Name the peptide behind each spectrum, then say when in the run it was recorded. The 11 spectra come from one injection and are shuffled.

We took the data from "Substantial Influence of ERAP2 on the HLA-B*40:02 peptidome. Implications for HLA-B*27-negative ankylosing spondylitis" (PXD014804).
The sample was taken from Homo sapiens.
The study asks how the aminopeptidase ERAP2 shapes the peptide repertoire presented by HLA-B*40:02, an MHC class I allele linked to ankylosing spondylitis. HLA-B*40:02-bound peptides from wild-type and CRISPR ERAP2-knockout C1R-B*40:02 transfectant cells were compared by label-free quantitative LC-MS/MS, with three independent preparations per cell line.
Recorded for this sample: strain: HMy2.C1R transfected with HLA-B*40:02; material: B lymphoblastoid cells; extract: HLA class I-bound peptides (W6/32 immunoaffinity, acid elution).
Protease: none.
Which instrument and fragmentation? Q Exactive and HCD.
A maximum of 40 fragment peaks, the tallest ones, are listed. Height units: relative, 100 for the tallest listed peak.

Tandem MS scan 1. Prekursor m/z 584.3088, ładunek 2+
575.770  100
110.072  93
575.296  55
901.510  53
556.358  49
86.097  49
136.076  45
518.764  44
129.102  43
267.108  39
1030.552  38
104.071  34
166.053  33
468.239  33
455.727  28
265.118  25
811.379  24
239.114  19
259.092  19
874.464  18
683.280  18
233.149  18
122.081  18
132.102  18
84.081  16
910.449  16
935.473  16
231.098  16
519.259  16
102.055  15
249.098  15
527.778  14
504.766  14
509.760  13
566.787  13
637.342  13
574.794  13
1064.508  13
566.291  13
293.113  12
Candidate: HETRLPSNTL (very high)
Peak assignments: 86.097 is imm(L/I), 102.055 is imm(E), 110.072 is imm(H), 132.102 is y1, 231.098 is ET internal, 233.149 is y2, 239.114 is a2, 249.098 is b2-H2O, 267.108 is b2, 468.239 is b8(2+), 509.760 is b9-H2O(2+), 518.764 is b9(2+), 637.342 is b5, 901.510 is y8, 935.473 is b8, 1030.552 is y9
RT: 39.7 min

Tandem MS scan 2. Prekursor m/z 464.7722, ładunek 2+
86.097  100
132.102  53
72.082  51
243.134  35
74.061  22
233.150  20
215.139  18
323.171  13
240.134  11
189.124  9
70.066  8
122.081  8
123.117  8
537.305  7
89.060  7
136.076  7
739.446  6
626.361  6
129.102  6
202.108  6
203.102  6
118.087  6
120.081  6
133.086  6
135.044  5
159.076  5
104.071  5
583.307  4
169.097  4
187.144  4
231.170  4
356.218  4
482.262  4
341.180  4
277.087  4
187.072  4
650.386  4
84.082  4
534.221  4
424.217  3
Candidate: LEIPAATTI (very high)
Peak assignments: 70.066 is imm(P), 74.061 is imm(T), 86.097 is imm(L/I), 132.102 is y1, 169.097 is PA internal, 203.102 is TT internal, 215.139 is a2, 233.150 is y2, 240.134 is PAA internal, 243.134 is b2, 341.180 is PAAT internal, 356.218 is b3
RT: 80.5 min

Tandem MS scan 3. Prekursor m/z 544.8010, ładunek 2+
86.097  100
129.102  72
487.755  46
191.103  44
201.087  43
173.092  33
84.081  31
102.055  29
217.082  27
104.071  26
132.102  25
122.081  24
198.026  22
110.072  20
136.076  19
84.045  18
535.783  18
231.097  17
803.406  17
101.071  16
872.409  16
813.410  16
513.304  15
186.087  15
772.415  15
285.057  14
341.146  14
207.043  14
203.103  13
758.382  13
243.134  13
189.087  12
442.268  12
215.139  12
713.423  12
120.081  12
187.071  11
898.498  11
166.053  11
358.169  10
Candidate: AEKIASIGQTA (very high)
Peak assignments: 84.045 is imm(E-H2O), 84.081 is imm(K-NH3), 86.097 is imm(L/I), 101.071 is imm(Q), 102.055 is imm(E), 173.092 is a2, 191.103 is y2, 201.087 is b2, 358.169 is y4-H2O, 442.268 is b4, 513.304 is b5, 713.423 is b7, 898.498 is b9
RT: 40.9 min

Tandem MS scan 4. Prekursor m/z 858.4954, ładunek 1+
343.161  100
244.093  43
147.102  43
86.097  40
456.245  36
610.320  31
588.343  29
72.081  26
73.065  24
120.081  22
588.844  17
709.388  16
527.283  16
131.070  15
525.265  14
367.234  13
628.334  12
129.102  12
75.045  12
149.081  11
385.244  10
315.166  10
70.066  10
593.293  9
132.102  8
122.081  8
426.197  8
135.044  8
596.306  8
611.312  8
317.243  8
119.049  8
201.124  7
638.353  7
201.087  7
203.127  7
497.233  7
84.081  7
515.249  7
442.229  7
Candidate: NEVIATVL (very high)
Peak assignments: 72.081 is imm(V), 86.097 is imm(L/I), 132.102 is y1, 201.124 is TV internal, 244.093 is b2, 315.166 is a3, 343.161 is b3, 385.244 is y4-H2O, 456.245 is b4, 527.283 is b5, 610.320 is b6-H2O, 628.334 is b6, 709.388 is b7-H2O
RT: 78.5 min

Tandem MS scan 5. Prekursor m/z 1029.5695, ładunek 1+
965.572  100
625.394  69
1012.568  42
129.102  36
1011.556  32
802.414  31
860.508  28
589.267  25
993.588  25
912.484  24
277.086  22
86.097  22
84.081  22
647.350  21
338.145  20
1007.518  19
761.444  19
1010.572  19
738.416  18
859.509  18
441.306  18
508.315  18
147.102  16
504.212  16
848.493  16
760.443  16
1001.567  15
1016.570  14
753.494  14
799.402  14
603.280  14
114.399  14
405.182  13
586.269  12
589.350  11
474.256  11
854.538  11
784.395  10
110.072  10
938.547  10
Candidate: M[Oxidation]EKPSPLLV (very high)
Peak assignments: 84.081 is imm(K-NH3), 86.097 is imm(L/I), 277.086 is b2, 405.182 is b3, 441.306 is y4, 508.315 is PSPLL internal, 589.267 is b5, 625.394 is y6, 753.494 is y7, 799.402 is b7, 848.493 is b8-CH4SO, 912.484 is b8, 965.572 is parent-CH4SO, 1011.556 is parent-H2O
RT: 57.2 min

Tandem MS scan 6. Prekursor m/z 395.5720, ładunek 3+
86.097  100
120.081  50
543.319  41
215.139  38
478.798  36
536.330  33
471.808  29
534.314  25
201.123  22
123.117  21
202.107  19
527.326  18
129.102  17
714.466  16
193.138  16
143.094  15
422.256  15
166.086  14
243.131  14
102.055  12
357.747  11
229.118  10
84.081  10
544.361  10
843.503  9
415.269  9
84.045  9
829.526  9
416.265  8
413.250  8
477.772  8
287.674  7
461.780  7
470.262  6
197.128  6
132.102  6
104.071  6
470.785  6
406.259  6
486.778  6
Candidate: VELEGLKQRL (very high)
Peak assignments: 84.045 is imm(E-H2O), 84.081 is imm(K-NH3), 86.097 is imm(L/I), 102.055 is imm(E), 132.102 is y1, 201.123 is a2, 229.118 is b2, 413.250 is y7-H2O(2+), 416.265 is y3, 422.256 is y7(2+), 478.798 is y8(2+), 527.326 is y4-NH3, 534.314 is y9-H2O(2+), 543.319 is y9(2+), 544.361 is y4, 714.466 is y6, 843.503 is y7
RT: 60.8 min

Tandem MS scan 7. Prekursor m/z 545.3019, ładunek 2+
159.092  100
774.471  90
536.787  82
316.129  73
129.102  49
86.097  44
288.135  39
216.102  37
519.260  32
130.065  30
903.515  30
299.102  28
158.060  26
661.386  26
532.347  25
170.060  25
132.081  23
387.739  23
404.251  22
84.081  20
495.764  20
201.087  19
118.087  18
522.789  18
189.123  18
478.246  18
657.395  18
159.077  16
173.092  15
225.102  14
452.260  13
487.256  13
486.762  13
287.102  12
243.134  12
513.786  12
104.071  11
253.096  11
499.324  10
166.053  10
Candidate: WELEKKSAV (very high)
Peak assignments: 84.081 is imm(K-NH3), 86.097 is imm(L/I), 118.087 is y1, 159.077 is SA internal, 159.092 is imm(W), 189.123 is y2, 243.134 is EL internal, 288.135 is a2, 316.129 is b2, 387.739 is y7(2+), 404.251 is y4, 452.260 is y8(2+), 478.246 is b8-NH3(2+), 486.762 is b8(2+), 499.324 is LEKK internal, 532.347 is y5, 536.787 is parent-NH3(2+), 661.386 is y6, 774.471 is y7, 903.515 is y8
RT: 44.0 min

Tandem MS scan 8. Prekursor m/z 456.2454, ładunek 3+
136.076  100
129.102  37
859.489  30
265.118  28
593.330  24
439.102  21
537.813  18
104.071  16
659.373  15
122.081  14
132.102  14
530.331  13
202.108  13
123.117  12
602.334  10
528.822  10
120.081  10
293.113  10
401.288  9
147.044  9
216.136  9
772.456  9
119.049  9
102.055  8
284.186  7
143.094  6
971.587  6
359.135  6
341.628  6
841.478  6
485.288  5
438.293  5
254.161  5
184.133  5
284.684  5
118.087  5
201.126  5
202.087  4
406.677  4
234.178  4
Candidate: YESKSLEELRL (very high)
Peak assignments: 102.055 is imm(E), 132.102 is y1, 136.076 is imm(Y), 216.136 is SK internal, 265.118 is a2, 293.113 is b2, 401.288 is y3, 485.288 is y8-H2O(2+), 530.331 is y4, 537.813 is y9(2+), 593.330 is y10-H2O(2+), 602.334 is y10(2+), 659.373 is y5, 772.456 is y6, 841.478 is y7-H2O, 859.489 is y7
RT: 68.3 min

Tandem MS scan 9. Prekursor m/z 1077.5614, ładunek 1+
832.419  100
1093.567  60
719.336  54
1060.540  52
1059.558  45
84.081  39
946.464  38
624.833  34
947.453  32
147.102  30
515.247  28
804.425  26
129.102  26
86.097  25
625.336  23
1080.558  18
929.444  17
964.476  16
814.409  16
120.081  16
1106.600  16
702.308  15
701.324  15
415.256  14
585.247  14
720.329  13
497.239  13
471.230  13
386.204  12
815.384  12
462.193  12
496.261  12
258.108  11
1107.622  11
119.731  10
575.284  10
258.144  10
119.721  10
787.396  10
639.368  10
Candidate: KEQEGFINL (very high)
Peak assignments: 84.081 is imm(K-NH3), 86.097 is imm(L/I), 120.081 is imm(F), 258.108 is EQ internal, 258.144 is b2, 386.204 is b3, 497.239 is b4-H2O, 515.247 is b4, 701.324 is b6-H2O, 702.308 is b6-NH3, 719.336 is b6, 804.425 is a7, 814.409 is b7-H2O, 832.419 is b7, 929.444 is b8-NH3, 946.464 is b8, 1060.540 is parent-NH3
RT: 71.3 min

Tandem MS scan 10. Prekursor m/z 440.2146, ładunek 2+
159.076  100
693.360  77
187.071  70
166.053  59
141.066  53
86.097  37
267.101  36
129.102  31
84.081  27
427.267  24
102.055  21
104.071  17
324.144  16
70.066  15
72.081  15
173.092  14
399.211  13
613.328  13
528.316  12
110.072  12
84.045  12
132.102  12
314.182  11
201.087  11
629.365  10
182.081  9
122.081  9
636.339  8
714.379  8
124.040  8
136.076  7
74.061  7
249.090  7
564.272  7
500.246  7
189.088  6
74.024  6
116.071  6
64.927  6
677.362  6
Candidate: GEGGKAITM[Oxidation] (very high)
Peak assignments: 74.061 is imm(T), 84.045 is imm(E-H2O), 84.081 is imm(K-NH3), 86.097 is imm(L/I), 102.055 is imm(E), 159.076 is a2, 166.053 is y1, 187.071 is b2, 249.090 is y2-H2O, 267.101 is y2, 314.182 is GGKA internal, 500.246 is b6, 613.328 is b7, 629.365 is y7-CH4SO, 636.339 is y6, 693.360 is y7, 714.379 is b8
RT: 17.6 min

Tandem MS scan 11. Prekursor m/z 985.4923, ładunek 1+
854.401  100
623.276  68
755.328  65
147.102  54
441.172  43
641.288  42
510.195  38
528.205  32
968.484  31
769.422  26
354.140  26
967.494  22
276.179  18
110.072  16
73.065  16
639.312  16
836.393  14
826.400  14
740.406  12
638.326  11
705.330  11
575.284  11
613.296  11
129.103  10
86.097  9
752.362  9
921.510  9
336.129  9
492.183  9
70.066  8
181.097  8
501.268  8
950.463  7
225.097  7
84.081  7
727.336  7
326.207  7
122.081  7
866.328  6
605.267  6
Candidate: SEHSSINVL (very high)
Peak assignments: 86.097 is imm(L/I), 110.072 is imm(H), 225.097 is HS internal, 354.140 is b3, 441.172 is b4, 510.195 is b5-H2O, 528.205 is b5, 613.296 is a6, 623.276 is b6-H2O, 641.288 is b6, 727.336 is a7, 755.328 is b7, 769.422 is y7, 826.400 is a8, 836.393 is b8-H2O, 854.401 is b8, 967.494 is parent-H2O
RT: 50.7 min